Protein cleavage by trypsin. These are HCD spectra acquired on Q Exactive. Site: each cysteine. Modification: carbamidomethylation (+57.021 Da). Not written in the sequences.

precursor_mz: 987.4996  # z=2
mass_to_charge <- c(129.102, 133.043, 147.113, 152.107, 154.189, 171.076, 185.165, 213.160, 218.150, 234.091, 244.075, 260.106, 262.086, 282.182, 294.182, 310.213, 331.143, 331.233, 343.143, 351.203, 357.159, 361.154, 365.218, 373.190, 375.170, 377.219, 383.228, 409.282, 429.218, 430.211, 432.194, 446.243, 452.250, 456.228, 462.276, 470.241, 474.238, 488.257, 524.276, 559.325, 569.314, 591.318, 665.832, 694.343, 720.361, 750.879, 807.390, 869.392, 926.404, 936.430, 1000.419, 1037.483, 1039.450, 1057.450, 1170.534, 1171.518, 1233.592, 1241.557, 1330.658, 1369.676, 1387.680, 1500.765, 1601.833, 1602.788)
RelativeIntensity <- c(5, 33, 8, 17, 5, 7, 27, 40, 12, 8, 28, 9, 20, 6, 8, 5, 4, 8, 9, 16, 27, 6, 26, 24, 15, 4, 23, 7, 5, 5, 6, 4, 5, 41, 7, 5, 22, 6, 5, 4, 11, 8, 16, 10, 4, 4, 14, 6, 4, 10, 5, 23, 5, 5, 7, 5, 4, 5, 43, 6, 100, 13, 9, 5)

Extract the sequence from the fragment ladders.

The precursor is at m/z 987.4996, its charge is 2+, and its neutral mass is 1972.985 Da.

Series: y; read from: C-terminus; start: water plus a proton (19.018):
y1 147.113: +128.095 = K
y2 218.150: +71.037 = A
y3 331.233: +113.083 = L/I
y4 462.276: +131.043 = M
y5 591.318: +129.042 = E
y6 720.361: +129.043 = E
y7 807.390: +87.029 = S
y8 936.430: +129.040 = E
y9 1037.483: +101.053 = T
y11 1330.658: +293.175 = a gap consistent with H + R
y12 1387.680: +57.022 = G
y13 1500.765: +113.085 = L/I
What remains between the final y ion and the whole peptide (MH+)? 473.23 = unidentified residues

b ladder from the N-terminus, baseline proton = 1.007:
b2 213.160: +212.153 = a gap consistent with L/I + V
b3 373.190: +160.030 = C(+57.02)
b4 474.238: +101.048 = T

Together the steps give (212.153 Da)CTLG(293.175 Da)TESEEMLAK, with each open stretch written as its mass. L = Leu or Ile.

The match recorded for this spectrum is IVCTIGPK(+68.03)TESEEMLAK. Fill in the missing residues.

- IV: calculated 212.152, observed 212.153
- PK(+68.03): calculated 293.174, observed 293.175
Its calculated mass is 1972.985 Da, and the precursor gives 1972.985.

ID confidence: 99%
Peak labels: 129.102 y1-H2O; 133.043 C(cam) immonium; 147.113 y1; 185.165 a2; 213.160 b2; 218.150 y2; 234.091 CT-CO internal; 244.075 CT-H2O internal; 260.106 VC internal; 262.086 CT internal; 294.182 PK(+68.03) internal; 331.233 y3; 343.143 VCT-H2O internal; 351.203 GPK(+68.03) internal; 357.159 CTI-H2O internal; 361.154 VCT internal; 373.190 b3; 375.170 CTI internal; 432.194 CTIG internal; 446.243 a4; 452.250 GPK(+68.03)T internal; 456.228 b4-H2O; 462.276 y4; 474.238 b4; 524.276 PK(+68.03)TE internal; 569.314 b5-H2O; 591.318 y5; 665.832 y11++; 694.343 y12++; 720.361 y6; 750.879 y13++; 807.390 y7; 936.430 y8; 1037.483 y9; 1330.658 y11; 1369.676 y12-H2O; 1387.680 y12; 1500.765 y13